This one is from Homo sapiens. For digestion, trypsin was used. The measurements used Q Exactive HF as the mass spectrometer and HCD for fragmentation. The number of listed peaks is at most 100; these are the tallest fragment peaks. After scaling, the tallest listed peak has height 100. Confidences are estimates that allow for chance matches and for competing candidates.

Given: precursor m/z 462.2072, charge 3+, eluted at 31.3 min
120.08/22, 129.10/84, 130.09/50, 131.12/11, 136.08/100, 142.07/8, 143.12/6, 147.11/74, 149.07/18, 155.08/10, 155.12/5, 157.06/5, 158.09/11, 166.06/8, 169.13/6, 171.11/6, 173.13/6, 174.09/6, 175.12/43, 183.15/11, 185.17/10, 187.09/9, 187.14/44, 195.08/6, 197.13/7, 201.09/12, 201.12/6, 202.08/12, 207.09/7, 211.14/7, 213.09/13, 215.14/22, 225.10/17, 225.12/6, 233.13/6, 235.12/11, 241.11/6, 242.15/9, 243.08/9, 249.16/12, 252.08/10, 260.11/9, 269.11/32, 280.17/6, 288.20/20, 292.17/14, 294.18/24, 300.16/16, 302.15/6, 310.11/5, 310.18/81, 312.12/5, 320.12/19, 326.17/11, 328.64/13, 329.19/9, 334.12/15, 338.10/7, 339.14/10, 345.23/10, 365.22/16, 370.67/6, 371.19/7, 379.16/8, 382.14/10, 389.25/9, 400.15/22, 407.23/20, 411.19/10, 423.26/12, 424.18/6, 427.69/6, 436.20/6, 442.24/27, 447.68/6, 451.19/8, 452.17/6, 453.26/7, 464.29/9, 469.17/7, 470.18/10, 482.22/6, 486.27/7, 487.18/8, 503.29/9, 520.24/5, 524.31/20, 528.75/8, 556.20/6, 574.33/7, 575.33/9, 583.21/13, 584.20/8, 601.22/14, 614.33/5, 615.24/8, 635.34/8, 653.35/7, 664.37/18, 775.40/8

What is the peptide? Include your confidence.
MMHSNMETLYK
Match confidence: very high, 98%

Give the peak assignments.
y1-H2O 129.10; y1-NH3 130.09; Imm-Y 136.08; y1 147.11; y2-H2O 292.17; y2 310.18; internal HSN 339.14; b3-H2O 382.14; b3 400.15; y3 423.26; b4-H2O 469.17; internal MHSN 470.18; b4 487.18; y4 524.31; b5-H2O 583.21; b5-NH3 584.20; b5 601.22; y5-H2O 635.34; y5 653.35

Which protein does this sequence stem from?
Protein diaphanous homolog 1 (DIAPH1, O60610), residues 1106 to 1116.

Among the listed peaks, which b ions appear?
b3, b4 and b5.

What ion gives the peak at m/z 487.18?
At m/z 487.18 the ion is b4, which denotes the first 4 residues (MMHS), charge 1+.